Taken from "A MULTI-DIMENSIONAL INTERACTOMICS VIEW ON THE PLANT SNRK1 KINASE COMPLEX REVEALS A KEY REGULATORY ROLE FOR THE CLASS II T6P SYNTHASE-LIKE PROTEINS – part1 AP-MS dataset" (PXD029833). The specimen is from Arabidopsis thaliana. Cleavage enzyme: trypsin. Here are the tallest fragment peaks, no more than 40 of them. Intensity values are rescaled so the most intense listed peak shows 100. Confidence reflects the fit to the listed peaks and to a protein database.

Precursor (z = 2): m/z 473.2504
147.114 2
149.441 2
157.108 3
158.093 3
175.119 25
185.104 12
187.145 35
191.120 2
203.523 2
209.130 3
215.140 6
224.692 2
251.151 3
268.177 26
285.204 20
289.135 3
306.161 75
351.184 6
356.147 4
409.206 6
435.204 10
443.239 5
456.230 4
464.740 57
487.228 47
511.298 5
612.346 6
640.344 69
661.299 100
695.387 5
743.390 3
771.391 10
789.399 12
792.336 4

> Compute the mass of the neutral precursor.
Applying (m/z − 1.00728) × 2 yields 944.486 Da.

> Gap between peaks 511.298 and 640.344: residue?
Spacing 129.046 -> glutamate (E), residue mass 129.043.

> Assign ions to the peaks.
y1 = 175.119; y2 = 306.161; y3 = 435.204; y5 = 661.299; y6^2+ = 409.206; b2 = 285.204; b4 = 511.298; b5 = 640.344; b6 = 771.391; y1-18 = 157.108; y1-17 = 158.093; y2-17 = 289.135; b2-17 = 268.177; a5 = 612.346; a6 = 743.390; p-17^2+ = 464.740; internal PEE = 356.147

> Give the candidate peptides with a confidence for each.
KRPEEMR
Match confidence: 99%

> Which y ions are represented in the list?
y1, y2, y3, y5 and y6.